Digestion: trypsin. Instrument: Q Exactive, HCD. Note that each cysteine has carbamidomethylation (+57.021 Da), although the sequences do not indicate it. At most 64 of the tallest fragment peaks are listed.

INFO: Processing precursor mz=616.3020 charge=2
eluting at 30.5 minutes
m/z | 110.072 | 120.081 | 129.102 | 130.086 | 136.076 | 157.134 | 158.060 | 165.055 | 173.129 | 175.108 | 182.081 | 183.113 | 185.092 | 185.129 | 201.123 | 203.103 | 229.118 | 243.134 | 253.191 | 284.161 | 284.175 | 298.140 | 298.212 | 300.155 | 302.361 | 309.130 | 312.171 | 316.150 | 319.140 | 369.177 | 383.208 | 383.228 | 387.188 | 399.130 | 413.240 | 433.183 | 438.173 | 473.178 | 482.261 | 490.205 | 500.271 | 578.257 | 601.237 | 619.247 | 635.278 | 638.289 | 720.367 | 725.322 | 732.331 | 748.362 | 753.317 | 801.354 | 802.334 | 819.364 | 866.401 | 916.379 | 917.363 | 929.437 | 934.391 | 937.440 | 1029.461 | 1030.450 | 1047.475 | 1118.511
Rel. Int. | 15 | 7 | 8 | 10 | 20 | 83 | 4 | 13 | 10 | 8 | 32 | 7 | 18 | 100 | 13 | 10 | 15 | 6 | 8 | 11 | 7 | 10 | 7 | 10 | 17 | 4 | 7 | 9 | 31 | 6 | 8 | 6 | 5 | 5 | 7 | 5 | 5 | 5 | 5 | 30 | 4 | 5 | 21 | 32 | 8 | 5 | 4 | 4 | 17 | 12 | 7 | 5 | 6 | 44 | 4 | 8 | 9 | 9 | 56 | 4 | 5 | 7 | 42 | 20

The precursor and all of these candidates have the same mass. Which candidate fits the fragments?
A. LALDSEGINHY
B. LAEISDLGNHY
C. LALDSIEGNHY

Answer: C
The b and y ions that match come to 12 for A, 7 for B and 14 for C.

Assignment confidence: 99%
Annotated peaks: 182.081 y1 +Y; 319.140 y2 +H; 433.183 y3 +N; 490.205 y4 +G; 619.247 y5 +E; 732.331 y6 +I; 819.364 y7 +S; 934.391 y8 +D; 1047.475 y9 +L; 1118.511 y10 +A; 185.129 b2 +LA; 298.212 b3 +L; 413.240 b4 +D; 500.271 b5 +S; 473.178 y4-NH3; 601.237 y5-H2O; 801.354 y7-H2O; 802.334 y7-NH3; 916.379 y8-H2O; 917.363 y8-NH3; 1029.461 y9-H2O; 1030.450 y9-NH3; 482.261 b5-H2O; 157.134 a2; 173.129 int. SI-CO; 183.113 int. SI-H2O; 201.123 int. SI; 229.118 int. LD; 243.134 int. IE; 298.140 int. LDS-H2O; 300.155 int. ALD; 309.130 int. GNH; 316.150 int. LDS; 387.188 int. ALDS; 438.173 int. EGNH; 110.072 immonium H; 136.076 immonium Y